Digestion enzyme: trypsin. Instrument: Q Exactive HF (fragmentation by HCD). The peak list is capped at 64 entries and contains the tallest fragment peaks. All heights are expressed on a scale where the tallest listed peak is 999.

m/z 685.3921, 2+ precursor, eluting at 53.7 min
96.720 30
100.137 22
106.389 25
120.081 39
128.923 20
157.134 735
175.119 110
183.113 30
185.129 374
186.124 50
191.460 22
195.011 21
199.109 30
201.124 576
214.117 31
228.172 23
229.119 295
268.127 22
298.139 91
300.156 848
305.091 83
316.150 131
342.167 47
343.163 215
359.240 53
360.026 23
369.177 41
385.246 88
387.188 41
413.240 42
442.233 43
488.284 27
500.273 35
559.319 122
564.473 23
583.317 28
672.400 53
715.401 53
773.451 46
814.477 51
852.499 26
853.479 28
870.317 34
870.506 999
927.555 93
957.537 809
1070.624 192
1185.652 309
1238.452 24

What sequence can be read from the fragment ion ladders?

The 2+ precursor ion, m/z 685.3921, has neutral mass 1368.770 Da.

Here is the y series, read from the C-terminus and starting from water plus a proton (19.018):
y1 175.119: +156.101 = R
y3 359.240: +184.121 = maybe A + L/I; order not shown
y4 488.284: +129.044 = E
y5 559.319: +71.035 = A
y6 672.400: +113.081 = L/I
y7 773.451: +101.051 = T
y8 870.506: +97.055 = P
y9 957.537: +87.031 = S
y10 1070.624: +113.087 = L/I
y11 1185.652: +115.028 = D
From the end of the y ladder to the whole peptide (MH+): 184.12 = maybe A + L/I; order not shown

b ladder (N-terminus first), start = proton (1.007):
b2 185.129: +184.122 = maybe A + L/I; order not shown
b3 300.156: +115.027 = D
b4 413.240: +113.084 = L/I
b5 500.273: +87.033 = S

Putting the steps together: [184.122 Da]DLSPTLAE[184.121 Da]R. This is not a full sequence. L is written for L/I.

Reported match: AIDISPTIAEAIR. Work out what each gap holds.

AI weighs 184.121, for the gap of 184.122.
AI weighs 184.121, for the gap of 184.121.
The peptide's calculated mass is 1368.761 Da.

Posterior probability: 99%
Peak labels: 870.506 y8 | 300.156 b3 | 957.537 y9 | 157.134 a2 | 201.124 int IS | 185.129 b2 | 1185.652 y11 | 229.119 int ID | 1070.624 y10 | 316.150 int DIS | 559.319 y5 | 175.119 y1 | 298.139 int DIS-H2O | 385.246 a4 | 672.400 y6 | 359.240 y3 | 773.451 y7 | 413.240 b4 | 500.273 b5 | 199.109 int PT | 183.113 int IS-H2O | 853.479 y8-NH3 | 488.284 y4 | 852.499 y8-H2O